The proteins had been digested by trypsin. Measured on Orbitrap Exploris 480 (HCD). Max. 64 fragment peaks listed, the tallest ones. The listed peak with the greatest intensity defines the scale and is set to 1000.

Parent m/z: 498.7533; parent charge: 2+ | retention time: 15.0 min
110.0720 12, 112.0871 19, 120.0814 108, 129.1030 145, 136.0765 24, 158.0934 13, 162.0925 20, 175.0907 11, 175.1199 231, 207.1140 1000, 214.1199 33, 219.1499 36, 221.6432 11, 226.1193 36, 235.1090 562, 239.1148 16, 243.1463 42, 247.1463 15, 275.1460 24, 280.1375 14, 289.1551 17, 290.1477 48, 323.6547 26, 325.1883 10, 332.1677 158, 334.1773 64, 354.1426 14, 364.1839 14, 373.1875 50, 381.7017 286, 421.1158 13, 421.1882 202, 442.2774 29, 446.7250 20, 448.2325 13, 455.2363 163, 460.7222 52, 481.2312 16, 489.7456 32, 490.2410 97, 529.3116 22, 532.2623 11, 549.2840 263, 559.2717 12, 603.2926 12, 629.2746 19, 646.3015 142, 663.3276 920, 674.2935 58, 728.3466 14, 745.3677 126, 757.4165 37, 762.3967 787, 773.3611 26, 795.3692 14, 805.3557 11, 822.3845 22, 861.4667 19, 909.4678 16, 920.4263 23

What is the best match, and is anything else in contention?
1. SFVNKMDR, very strong

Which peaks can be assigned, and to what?
m/z 175.1199: y1
m/z 290.1477: y2
m/z 421.1882: y3
m/z 549.2840: y4
m/z 275.1460: y4^2
m/z 663.3276: y5
m/z 332.1677: y5^2
m/z 762.3967: y6
m/z 381.7017: y6^2
m/z 909.4678: y7
m/z 455.2363: y7^2
m/z 235.1090: b2
m/z 334.1773: b3
m/z 822.3845: b7
m/z 158.0934: y1-NH3
m/z 532.2623: y4-NH3
m/z 646.3015: y5-NH3
m/z 323.6547: y5-NH3^2
m/z 745.3677: y6-NH3
m/z 373.1875: y6-NH3^2
m/z 446.7250: y7-NH3^2
m/z 805.3557: b7-NH3
m/z 207.1140: a2
m/z 489.7456: precursor-H2O^2
m/z 490.2410: precursor-NH3^2
m/z 214.1199: int. VN
m/z 219.1499: int. FV-CO
m/z 243.1463: int. NK
m/z 247.1463: int. FV
m/z 112.0871: Imm-R-NH3
m/z 120.0814: Imm-F

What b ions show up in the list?
b2, b3 and b7.

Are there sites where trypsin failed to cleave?
1 left uncut: after K5.